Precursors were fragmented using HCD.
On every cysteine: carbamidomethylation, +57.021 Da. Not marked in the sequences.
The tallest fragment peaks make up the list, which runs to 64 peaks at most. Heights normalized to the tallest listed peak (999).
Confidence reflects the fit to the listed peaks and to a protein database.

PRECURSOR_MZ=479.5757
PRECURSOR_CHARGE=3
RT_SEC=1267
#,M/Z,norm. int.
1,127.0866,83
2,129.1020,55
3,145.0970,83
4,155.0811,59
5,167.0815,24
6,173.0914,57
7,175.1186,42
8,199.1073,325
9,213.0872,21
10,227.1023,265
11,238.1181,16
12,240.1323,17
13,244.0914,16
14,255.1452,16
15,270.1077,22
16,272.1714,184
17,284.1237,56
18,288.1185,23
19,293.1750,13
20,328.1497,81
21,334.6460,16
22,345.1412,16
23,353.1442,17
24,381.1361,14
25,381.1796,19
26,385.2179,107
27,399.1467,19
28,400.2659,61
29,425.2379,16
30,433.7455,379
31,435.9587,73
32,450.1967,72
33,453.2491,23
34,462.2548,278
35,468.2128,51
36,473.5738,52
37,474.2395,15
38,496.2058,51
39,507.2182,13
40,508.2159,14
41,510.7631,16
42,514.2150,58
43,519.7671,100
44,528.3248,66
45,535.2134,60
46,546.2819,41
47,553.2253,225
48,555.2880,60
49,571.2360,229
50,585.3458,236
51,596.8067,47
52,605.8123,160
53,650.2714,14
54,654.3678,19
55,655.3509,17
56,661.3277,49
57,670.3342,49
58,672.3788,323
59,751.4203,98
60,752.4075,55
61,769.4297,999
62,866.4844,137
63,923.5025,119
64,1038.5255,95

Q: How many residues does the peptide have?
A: A total of 14 residues.

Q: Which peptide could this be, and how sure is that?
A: PETADGPPSGQKPR
How sure: very strong, 99%

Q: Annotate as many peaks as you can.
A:
* 175.1186 = y1
* 272.1714 = y2
* 400.2659 = y3
* 528.3248 = y4
* 585.3458 = y5
* 293.1750 = y5++
* 672.3788 = y6
* 769.4297 = y7
* 385.2179 = y7++
* 866.4844 = y8
* 433.7455 = y8++
* 923.5025 = y9
* 462.2548 = y9++
* 1038.5255 = y10
* 519.7671 = y10++
* 555.2880 = y11++
* 605.8123 = y12++
* 670.3342 = y13++
* 227.1023 = b2
* 328.1497 = b3
* 514.2150 = b5
* 571.2360 = b6
* 255.1452 = y2-NH3
* 654.3678 = y6-H2O
* 655.3509 = y6-NH3
* 751.4203 = y7-H2O
* 752.4075 = y7-NH3
* 453.2491 = y9-H2O++
* 510.7631 = y10-H2O++
* 546.2819 = y11-H2O++
* 596.8067 = y12-H2O++
* 661.3277 = y13-H2O++
* 381.1796 = b4-H2O
* 496.2058 = b5-H2O
* 553.2253 = b6-H2O
* 650.2714 = b7-H2O
* 199.1073 = a2
* 473.5738 = precursor-H2O+++
* 127.0866 = internal-GP-CO
* 145.0970 = internal-TA-CO
* 155.0811 = internal-GP
* 173.0914 = internal-TA
* 244.0914 = internal-ADG
* 270.1077 = internal-DGP
* 288.1185 = internal-TAD
* 345.1412 = internal-TADG

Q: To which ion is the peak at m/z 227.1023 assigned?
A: The annotation at m/z 227.1023 is b2, which stands for the first 2 residues (PE), charge 1+.

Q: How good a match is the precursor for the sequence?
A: Calculated m/z: 479.5758; error: -0.2 ppm.